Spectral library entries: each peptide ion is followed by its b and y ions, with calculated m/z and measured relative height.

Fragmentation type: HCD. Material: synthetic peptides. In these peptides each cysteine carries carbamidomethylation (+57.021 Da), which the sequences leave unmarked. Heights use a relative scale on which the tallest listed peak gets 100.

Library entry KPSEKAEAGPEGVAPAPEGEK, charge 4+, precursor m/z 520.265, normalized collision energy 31
147.113 (6) <y1>
157.097 (1) <b3++>
226.155 (7) <b2>
280.140 (10) <y5++>
315.658 (1) <y6++>
333.177 (9) <y3>
364.185 (68) <y7++>
375.524 (3) <b11+++>
394.531 (2) <b12+++>
399.703 (12) <y8++>
442.230 (4) <b4>
449.735 (6) <b9++>
462.219 (3) <y4>
498.261 (5) <b10++>
559.272 (74) <y5>
562.783 (11) <b11++>
570.325 (1) <b5>
591.293 (100) <b12++>
630.309 (17) <y6>
640.828 (41) <b13++>
676.346 (14) <b14++>
727.362 (72) <y7>
770.404 (3) <b7>
798.399 (9) <y8>
841.441 (4) <b8>
898.463 (4) <b9>
1181.580 (2) <b12>

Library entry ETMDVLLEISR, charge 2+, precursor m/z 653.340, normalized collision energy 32
175.119 (10) <y1>
231.098 (15) <b2>
262.151 (14) <y2>
362.138 (1) <b3>
375.235 (19) <y3>
477.165 (9) <b4>
504.278 (42) <y4>
576.233 (5) <b5>
617.362 (74) <y5>
689.317 (1) <b6>
730.446 (100) <y6>
829.514 (31) <y7>
944.541 (44) <y8>
1075.582 (28) <y9>
1176.629 (2) <y10>

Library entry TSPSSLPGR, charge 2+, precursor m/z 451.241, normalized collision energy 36
175.119 (8) <y1>
189.087 (10) <b2>
232.140 (1) <y2>
329.193 (39) <y3>
357.201 (22) <y7++>
442.277 (10) <y4>
529.309 (51) <y5>
616.341 (100) <y6>
713.394 (42) <y7>

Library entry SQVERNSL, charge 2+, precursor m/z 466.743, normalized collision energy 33
132.102 (5) <y1>
216.098 (43) <b2>
219.134 (4) <y2>
315.166 (3) <b3>
489.278 (10) <y4>
600.310 (6) <b5>
618.321 (36) <y5>
714.353 (3) <b6>
717.389 (100) <y6>
801.385 (2) <b7>

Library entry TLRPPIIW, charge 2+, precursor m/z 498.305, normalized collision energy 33
205.097 (57) <y1>
215.139 (3) <b2>
234.650 (5) <b4++>
283.176 (7) <b5++>
318.181 (17) <y2>
339.719 (2) <b6++>
371.240 (24) <b3>
396.261 (2) <b7++>
468.293 (4) <b4>
625.371 (5) <y5>
678.430 (100) <b6>
781.472 (8) <y6>
791.514 (72) <b7>

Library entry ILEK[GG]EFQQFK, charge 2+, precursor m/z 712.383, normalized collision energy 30
147.113 (29) <y1>
227.175 (76) <b2>
294.181 (46) <y2>
356.218 (13) <b3>
422.240 (29) <y3>
501.766 (1) <b7++>
534.777 (39) <y7++>
550.298 (32) <y4>
598.356 (13) <b4>
599.299 (42) <y8++>
655.841 (89) <y9++>
697.367 (73) <y5>
727.398 (11) <b5>
826.409 (100) <y6>
874.467 (10) <b6>
1002.525 (9) <b7>
1068.547 (73) <y7>
1130.584 (7) <b8>
1197.590 (98) <y8>
1277.652 (5) <b9>
1310.674 (17) <y9>